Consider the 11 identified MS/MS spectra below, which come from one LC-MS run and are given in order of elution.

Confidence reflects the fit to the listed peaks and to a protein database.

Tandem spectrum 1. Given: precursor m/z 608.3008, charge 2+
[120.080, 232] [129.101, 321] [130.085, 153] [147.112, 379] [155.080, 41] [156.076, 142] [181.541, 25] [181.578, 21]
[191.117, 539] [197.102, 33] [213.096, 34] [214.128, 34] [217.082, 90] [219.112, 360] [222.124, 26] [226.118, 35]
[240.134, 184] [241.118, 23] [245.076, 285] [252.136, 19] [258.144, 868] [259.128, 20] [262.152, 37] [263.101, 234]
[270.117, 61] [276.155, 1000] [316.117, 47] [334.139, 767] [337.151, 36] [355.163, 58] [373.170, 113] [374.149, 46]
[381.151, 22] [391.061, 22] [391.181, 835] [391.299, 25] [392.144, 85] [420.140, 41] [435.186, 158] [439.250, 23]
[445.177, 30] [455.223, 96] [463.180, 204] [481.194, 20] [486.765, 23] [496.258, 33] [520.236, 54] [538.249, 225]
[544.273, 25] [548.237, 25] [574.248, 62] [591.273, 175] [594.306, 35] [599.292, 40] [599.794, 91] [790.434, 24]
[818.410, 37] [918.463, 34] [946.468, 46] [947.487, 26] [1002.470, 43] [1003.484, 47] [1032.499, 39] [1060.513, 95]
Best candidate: GRPQGPPQQGGH (prob. 90%)
Mods: none
Fragment ions:
m/z 156.076: y1
m/z 213.096: y2
m/z 270.117: y3
m/z 1002.470: y10
m/z 214.128: b2
m/z 496.258: b5
m/z 818.410: b8
m/z 946.468: b9
m/z 1003.484: b10
m/z 1060.513: b11
m/z 381.151: y4-NH3
m/z 197.102: b2-NH3
m/z 599.292: p-H2O²⁺
m/z 599.794: p-NH3²⁺

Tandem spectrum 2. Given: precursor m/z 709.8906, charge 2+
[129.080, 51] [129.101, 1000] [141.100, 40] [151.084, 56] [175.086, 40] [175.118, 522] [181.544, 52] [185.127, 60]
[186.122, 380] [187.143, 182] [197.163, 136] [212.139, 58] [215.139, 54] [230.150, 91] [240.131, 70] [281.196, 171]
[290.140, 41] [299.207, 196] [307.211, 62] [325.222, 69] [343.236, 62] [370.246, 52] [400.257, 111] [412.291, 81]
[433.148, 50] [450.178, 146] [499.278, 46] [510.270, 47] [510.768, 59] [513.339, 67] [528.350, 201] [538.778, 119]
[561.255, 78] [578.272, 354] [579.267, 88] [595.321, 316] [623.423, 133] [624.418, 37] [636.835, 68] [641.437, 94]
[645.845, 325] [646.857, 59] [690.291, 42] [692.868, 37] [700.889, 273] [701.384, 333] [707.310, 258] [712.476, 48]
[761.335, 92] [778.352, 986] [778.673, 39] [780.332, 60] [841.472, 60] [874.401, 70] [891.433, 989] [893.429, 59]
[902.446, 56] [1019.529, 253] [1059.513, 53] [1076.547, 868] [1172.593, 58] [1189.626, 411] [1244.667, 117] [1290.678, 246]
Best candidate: KTLGKIAEKC(cam)DR (prob. 99%)
Mods: carbamidomethylation on C10
Fragment ions:
m/z 175.118: y1
m/z 290.140: y2
m/z 450.178: y3
m/z 578.272: y4
m/z 707.310: y5
m/z 778.352: y6
m/z 891.433: y7
m/z 1019.529: y8
m/z 510.270: y8²⁺
m/z 1076.547: y9
m/z 538.778: y9²⁺
m/z 1189.626: y10
m/z 595.321: y10²⁺
m/z 1290.678: y11
m/z 645.845: y11²⁺
m/z 230.150: b2
m/z 343.236: b3
m/z 400.257: b4
m/z 528.350: b5
m/z 641.437: b6
m/z 712.476: b7
m/z 1244.667: b11
m/z 433.148: y3-NH3
m/z 561.255: y4-NH3
m/z 690.291: y5-NH3
m/z 761.335: y6-NH3
m/z 874.401: y7-NH3
m/z 1059.513: y9-NH3
m/z 1172.593: y10-NH3
m/z 636.835: y11-H2O²⁺
m/z 212.139: b2-H2O
m/z 325.222: b3-H2O
m/z 623.423: b6-H2O
m/z 624.418: b6-NH3
m/z 700.889: p-H2O²⁺
m/z 701.384: p-NH3²⁺
m/z 185.127: internal IA
m/z 186.122: internal GK
m/z 187.143: internal TL-CO
m/z 215.139: internal TL
m/z 299.207: internal LGK
m/z 370.246: internal GKIA
m/z 412.291: internal LGKI
m/z 510.768: y8²⁺ 13C

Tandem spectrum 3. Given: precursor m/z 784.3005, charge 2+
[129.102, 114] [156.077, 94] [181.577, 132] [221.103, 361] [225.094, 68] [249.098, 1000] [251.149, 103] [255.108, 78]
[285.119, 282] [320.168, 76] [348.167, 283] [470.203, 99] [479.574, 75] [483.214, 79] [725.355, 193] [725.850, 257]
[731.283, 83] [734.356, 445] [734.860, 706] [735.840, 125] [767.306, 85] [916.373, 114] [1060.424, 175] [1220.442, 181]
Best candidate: (pyro)-QHVC(cam)GSGQTC(cam)GQHE (prob. 99%)
Mods: cyclisation to pyroglutamate on the N-terminus, carbamidomethylation on C4 and carbamidomethylation on C10
Fragment ions:
m/z 285.119: y2
m/z 470.203: y4
m/z 731.283: y6
m/z 916.373: y8
m/z 1060.424: y10
m/z 1220.442: y11
m/z 249.098: b2
m/z 348.167: b3
m/z 221.103: a2
m/z 320.168: a3

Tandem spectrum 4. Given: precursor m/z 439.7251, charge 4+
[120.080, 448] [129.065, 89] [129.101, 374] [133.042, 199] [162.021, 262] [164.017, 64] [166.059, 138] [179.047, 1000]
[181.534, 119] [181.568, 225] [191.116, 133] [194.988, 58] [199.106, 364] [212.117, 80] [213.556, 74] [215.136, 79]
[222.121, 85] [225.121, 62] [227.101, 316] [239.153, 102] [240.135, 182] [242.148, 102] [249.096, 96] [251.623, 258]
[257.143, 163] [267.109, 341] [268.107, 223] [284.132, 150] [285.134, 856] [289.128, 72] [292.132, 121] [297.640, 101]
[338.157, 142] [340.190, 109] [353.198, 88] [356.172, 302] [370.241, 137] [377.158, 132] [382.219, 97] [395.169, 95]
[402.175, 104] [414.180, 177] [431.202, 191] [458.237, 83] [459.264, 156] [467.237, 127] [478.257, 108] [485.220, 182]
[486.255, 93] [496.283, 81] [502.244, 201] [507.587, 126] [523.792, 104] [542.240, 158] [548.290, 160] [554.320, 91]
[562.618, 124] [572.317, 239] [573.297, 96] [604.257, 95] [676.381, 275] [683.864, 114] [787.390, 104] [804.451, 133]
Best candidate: AFHEQPELQKKQLC(cam) (prob. 99%)
Mods: carbamidomethylation on C14
Fragment ions:
m/z 179.047: y1
m/z 292.132: y2
m/z 548.290: y4
m/z 676.381: y5
m/z 804.451: y6
m/z 459.264: y7²⁺
m/z 523.792: y8²⁺
m/z 572.317: y9²⁺
m/z 356.172: b3
m/z 485.220: b4
m/z 338.157: b3-H2O
m/z 191.116: a2
m/z 340.190: internal PEL
m/z 377.158: internal HEQ-H2O
m/z 395.169: internal HEQ
m/z 414.180: internal FHE
m/z 542.240: internal FHEQ
m/z 120.080: Imm-F
m/z 133.042: Imm-C(cam)

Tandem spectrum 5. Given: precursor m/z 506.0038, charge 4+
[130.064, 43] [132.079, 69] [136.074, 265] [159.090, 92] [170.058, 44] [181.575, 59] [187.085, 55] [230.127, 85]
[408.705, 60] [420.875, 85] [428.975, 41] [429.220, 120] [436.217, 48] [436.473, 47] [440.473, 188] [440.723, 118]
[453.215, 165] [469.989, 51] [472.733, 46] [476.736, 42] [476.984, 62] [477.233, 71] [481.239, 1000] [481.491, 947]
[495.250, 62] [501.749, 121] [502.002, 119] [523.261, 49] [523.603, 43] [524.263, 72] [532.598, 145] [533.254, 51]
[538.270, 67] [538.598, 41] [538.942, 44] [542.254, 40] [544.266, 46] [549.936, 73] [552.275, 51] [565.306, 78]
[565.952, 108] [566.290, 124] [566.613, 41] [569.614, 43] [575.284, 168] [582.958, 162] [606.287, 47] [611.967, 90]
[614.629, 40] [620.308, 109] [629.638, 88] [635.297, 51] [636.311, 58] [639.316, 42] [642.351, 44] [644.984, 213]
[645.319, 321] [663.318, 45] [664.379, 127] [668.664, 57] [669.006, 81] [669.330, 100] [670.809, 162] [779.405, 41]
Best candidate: AWRNRC(cam)QNRDVRQYV (prob. 90%)
Mods: carbamidomethylation on C6
Fragment ions:
m/z 565.306: y4
m/z 664.379: y5
m/z 779.405: y6
m/z 669.330: y10²⁺
m/z 453.215: b10³⁺
m/z 538.270: b12³⁺
m/z 670.809: b10-NH3²⁺
m/z 230.127: a2
m/z 501.749: p-NH3⁴⁺
m/z 136.074: Imm-Y
m/z 159.090: Imm-W
m/z 502.002: p-NH3⁴⁺ 13C

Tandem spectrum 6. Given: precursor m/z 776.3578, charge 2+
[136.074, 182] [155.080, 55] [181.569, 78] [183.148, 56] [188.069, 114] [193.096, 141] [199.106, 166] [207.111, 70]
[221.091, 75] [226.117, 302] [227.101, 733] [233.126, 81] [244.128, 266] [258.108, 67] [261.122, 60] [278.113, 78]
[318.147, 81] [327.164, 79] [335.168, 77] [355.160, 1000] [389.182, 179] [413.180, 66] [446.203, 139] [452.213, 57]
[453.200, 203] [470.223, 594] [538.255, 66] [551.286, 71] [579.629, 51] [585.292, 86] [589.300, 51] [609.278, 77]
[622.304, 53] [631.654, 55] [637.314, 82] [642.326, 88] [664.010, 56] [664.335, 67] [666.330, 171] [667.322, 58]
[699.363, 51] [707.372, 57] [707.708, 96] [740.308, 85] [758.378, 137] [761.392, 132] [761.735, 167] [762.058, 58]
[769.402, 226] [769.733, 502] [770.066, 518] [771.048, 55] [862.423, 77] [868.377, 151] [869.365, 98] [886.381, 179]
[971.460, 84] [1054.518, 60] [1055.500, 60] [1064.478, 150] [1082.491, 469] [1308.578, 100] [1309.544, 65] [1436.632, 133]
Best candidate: GYGYGPYQPVPEQP (prob. 99%)
Mods: none
Fragment ions:
m/z 244.128: y2
m/z 470.223: y4
m/z 1054.518: y9
m/z 221.091: b2
m/z 278.113: b3
m/z 1082.491: b10
m/z 1308.578: b12
m/z 1436.632: b13
m/z 226.117: y2-H2O
m/z 227.101: y2-NH3
m/z 355.160: y3-H2O
m/z 452.213: y4-H2O
m/z 453.200: y4-NH3
m/z 551.286: y5-H2O
m/z 740.308: b7-H2O
m/z 1064.478: b10-H2O
m/z 193.096: a2
m/z 155.080: internal GP
m/z 233.126: internal PY-CO
m/z 258.108: internal EQ
m/z 261.122: internal PY
m/z 389.182: internal PYQ
m/z 446.203: internal GPYQ
m/z 136.074: Imm-Y

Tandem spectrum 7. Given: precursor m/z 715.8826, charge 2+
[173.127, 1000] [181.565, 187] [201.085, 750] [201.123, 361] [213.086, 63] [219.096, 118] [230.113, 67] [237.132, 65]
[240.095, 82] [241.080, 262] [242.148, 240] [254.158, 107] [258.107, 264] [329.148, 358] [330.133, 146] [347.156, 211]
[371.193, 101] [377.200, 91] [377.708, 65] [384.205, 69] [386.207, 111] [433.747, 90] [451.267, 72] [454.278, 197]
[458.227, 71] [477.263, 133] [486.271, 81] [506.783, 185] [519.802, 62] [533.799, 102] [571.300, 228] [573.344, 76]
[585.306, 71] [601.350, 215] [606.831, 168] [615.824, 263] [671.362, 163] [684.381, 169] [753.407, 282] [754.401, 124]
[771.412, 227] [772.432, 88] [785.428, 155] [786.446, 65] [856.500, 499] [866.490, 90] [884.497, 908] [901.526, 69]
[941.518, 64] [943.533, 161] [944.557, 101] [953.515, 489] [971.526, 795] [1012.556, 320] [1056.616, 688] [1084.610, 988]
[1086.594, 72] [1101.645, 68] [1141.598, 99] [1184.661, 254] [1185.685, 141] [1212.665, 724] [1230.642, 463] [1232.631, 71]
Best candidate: SLPRFPSVSLQEA (prob. 99%)
Mods: none
Fragment ions:
m/z 219.096: y2
m/z 347.156: y3
m/z 1230.642: y11
m/z 615.824: y11²⁺
m/z 201.123: b2
m/z 454.278: b4
m/z 601.350: b5
m/z 785.428: b7
m/z 884.497: b8
m/z 971.526: b9
m/z 486.271: b9²⁺
m/z 1084.610: b10
m/z 1212.665: b11
m/z 606.831: b11²⁺
m/z 671.362: b12²⁺
m/z 201.085: y2-H2O
m/z 329.148: y3-H2O
m/z 330.133: y3-NH3
m/z 866.490: b8-H2O
m/z 433.747: b8-H2O²⁺
m/z 953.515: b9-H2O
m/z 477.263: b9-H2O²⁺
m/z 533.799: b10-H2O²⁺
m/z 173.127: a2
m/z 856.500: a8
m/z 943.533: a9
m/z 1056.616: a10
m/z 230.113: internal QE-CO
m/z 240.095: internal QE-H2O
m/z 242.148: internal LQ
m/z 258.107: internal QE
m/z 371.193: internal LQE
m/z 684.381: internal PRFPSV

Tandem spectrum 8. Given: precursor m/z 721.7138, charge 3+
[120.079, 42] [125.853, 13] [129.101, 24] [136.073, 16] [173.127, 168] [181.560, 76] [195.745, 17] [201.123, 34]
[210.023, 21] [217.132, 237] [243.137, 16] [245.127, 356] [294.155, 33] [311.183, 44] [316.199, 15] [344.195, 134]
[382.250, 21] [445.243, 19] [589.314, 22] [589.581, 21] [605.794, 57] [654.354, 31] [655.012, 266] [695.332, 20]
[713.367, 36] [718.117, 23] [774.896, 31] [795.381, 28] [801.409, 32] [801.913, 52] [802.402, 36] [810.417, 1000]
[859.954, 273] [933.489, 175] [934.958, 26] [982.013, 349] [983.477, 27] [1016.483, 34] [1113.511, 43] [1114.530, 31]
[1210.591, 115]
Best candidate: SLPFVPGRVPPSSFSRFSQA (prob. 90%)
Mods: none
Fragment ions:
m/z 1016.483: y9
m/z 1210.591: y11
m/z 605.794: y11²⁺
m/z 810.417: y15²⁺
m/z 859.954: y16²⁺
m/z 933.489: y17²⁺
m/z 982.013: y18²⁺
m/z 655.012: y18³⁺
m/z 201.123: b2
m/z 445.243: b4
m/z 801.409: y15-H2O²⁺
m/z 801.913: y15-NH3²⁺
m/z 173.127: a2
m/z 217.132: internal PF-CO
m/z 245.127: internal PF
m/z 311.183: internal PGR
m/z 344.195: internal PFV
m/z 120.079: Imm-F

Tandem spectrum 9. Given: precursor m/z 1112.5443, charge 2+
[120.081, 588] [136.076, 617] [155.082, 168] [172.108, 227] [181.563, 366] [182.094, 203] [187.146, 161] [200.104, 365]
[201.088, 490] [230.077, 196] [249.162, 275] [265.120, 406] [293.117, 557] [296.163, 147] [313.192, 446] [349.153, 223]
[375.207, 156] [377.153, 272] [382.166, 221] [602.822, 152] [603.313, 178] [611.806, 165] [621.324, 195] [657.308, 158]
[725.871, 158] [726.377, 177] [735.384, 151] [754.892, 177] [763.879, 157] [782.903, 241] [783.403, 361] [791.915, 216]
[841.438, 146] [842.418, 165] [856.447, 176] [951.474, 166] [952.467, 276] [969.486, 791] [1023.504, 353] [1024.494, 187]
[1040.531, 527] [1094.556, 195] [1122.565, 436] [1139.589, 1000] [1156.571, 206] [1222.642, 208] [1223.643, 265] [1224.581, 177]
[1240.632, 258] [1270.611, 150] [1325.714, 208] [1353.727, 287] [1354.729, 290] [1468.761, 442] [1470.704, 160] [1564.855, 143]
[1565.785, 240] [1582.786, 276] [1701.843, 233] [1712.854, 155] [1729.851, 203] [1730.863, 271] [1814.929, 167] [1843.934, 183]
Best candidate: QAIAENRADAVTLDGGFIYEA (prob. 99%)
Mods: none
Fragment ions:
m/z 382.166: y3
m/z 200.104: b2
m/z 313.192: b3
m/z 783.403: b7
m/z 969.486: b9
m/z 1040.531: b10
m/z 1139.589: b11
m/z 1240.632: b12
m/z 1353.727: b13
m/z 1468.761: b14
m/z 1582.786: b16
m/z 791.915: b16²⁺
m/z 1729.851: b17
m/z 201.088: y2-H2O
m/z 182.094: b2-H2O
m/z 296.163: b3-NH3
m/z 951.474: b9-H2O
m/z 952.467: b9-NH3
m/z 1023.504: b10-NH3
m/z 1122.565: b11-NH3
m/z 1222.642: b12-H2O
m/z 611.806: b12-H2O²⁺
m/z 725.871: b14-H2O²⁺
m/z 726.377: b14-NH3²⁺
m/z 754.892: b15-NH3²⁺
m/z 1565.785: b16-NH3
m/z 782.903: b16-H2O²⁺
m/z 1712.854: b17-NH3
m/z 856.447: b17-H2O²⁺
m/z 172.108: a2
m/z 230.077: internal DGG
m/z 265.120: internal YE-CO
m/z 293.117: internal YE
m/z 375.207: internal GGFI
m/z 120.081: Imm-F
m/z 136.076: Imm-Y
m/z 1223.643: b12-H2O 13C
m/z 1354.729: b13 13C
m/z 1730.863: b17 13C

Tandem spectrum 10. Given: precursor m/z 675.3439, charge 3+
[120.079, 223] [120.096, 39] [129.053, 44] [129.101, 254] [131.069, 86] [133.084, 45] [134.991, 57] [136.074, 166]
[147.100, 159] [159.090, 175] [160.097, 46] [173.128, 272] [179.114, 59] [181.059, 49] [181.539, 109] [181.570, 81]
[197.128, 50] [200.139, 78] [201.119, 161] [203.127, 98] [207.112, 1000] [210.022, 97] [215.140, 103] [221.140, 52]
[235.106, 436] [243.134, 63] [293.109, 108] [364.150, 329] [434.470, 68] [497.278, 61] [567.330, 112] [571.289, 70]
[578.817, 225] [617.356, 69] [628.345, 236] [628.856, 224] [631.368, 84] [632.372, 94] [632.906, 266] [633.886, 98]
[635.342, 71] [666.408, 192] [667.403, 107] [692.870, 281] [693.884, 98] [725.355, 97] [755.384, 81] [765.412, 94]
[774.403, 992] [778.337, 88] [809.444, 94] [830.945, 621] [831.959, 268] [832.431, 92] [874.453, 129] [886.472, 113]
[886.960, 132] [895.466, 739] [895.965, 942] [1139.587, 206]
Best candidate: SFEIYEVPWENRRSLV (prob. 90%)
Mods: none
Fragment ions:
m/z 578.817: y9²⁺
m/z 628.345: y10²⁺
m/z 692.870: y11²⁺
m/z 774.403: y12²⁺
m/z 830.945: y13²⁺
m/z 895.466: y14²⁺
m/z 235.106: b2
m/z 364.150: b3
m/z 1139.587: y9-NH3
m/z 886.960: y14-NH3²⁺
m/z 207.112: a2
m/z 197.128: internal VP
m/z 215.140: internal EI-CO
m/z 243.134: internal EI
m/z 120.079: Imm-F
m/z 136.074: Imm-Y
m/z 159.090: Imm-W
m/z 895.965: y14²⁺ 13C

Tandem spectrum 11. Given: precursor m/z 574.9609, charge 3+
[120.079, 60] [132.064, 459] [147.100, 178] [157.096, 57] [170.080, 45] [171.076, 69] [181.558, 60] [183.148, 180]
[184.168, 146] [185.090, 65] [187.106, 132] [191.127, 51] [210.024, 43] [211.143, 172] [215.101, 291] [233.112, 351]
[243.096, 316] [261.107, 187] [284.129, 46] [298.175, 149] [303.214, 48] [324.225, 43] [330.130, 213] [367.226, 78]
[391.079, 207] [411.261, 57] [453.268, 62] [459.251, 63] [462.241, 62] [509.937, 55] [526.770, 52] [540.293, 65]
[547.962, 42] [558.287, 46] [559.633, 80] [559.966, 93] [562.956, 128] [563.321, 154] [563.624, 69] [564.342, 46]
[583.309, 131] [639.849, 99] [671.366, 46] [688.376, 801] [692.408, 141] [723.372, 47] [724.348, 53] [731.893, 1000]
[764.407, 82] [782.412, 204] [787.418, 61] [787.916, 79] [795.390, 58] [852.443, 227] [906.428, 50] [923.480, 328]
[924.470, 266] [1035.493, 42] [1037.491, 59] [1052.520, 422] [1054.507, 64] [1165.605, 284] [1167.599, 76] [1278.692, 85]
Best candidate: RDSKAYSMILLPAEE (prob. 90%)
Mods: none
Fragment ions:
m/z 558.287: y5
m/z 671.366: y6
m/z 1052.520: b9
m/z 526.770: b9²⁺
m/z 1165.605: b10
m/z 583.309: b10²⁺
m/z 1278.692: b11
m/z 639.849: b11²⁺
m/z 688.376: b12²⁺
m/z 330.130: y3-H2O
m/z 540.293: b5-H2O
m/z 1035.493: b9-NH3

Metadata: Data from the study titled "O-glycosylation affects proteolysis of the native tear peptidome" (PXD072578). Sampled organism(s): Homo sapiens. Endogenous (native) tear fluid peptides were profiled to characterise circulating O-glycopeptides and how O-glycan proximity affects proteolytic cleavage. Tear fluid from two individual donors and one pooled sample was analysed label-free without enzymatic digestion. Recorded for this sample: material: tear fluid; extract: endogenous peptides (10 kDa filtrate). A protease was not used on the sample before the peptides were measured. Spectra from Orbitrap Eclipse, fragmentation method HCD.